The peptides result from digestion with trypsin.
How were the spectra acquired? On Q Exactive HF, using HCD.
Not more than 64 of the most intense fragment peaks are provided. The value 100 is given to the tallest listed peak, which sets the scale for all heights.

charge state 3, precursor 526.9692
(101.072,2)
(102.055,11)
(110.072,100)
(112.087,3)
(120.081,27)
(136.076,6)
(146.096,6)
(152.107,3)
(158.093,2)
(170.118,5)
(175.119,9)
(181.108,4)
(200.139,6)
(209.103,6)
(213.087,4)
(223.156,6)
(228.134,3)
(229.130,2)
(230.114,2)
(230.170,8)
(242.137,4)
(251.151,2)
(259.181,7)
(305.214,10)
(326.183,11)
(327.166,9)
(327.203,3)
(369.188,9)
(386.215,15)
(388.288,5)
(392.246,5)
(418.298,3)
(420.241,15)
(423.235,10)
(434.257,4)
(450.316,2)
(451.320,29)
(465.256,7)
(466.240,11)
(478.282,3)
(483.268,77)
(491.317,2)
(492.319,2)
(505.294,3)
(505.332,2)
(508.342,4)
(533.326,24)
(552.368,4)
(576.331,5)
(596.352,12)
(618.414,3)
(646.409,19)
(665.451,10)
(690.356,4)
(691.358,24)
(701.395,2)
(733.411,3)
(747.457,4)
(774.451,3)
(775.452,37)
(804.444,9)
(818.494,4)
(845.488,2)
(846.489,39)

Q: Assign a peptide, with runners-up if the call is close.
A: [TMTpro]-DLLEAHIPPGGR
Match confidence: very high, 99%
Alternative assignments: n/a

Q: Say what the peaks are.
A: immonium E = 102.06 | immonium H = 110.07 | immonium R-17 = 112.09 | y1-17 = 158.09 | y1 = 175.12 | internal AH-28 = 181.11 | internal AH = 209.10 | internal HI-28 = 223.16 | y5^2 = 242.14 | internal HI = 251.15 | whole tag = 305.21 | y4-17 = 369.19 | y4 = 386.22 | a1 = 392.25 | b1 = 420.24 | y5-17 = 466.24 | y5 = 483.27 | a2 = 505.33 | b2 = 533.33 | y6 = 596.35 | a3 = 618.41 | b3 = 646.41 | y7 = 733.41 | a4 = 747.46 | b4 = 775.45 | y8 = 804.44 | a5 = 818.49 | b5 = 846.49

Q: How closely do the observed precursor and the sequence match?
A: Theoretical m/z 526.9690; mass error +0.5 ppm.

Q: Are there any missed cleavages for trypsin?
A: It has none.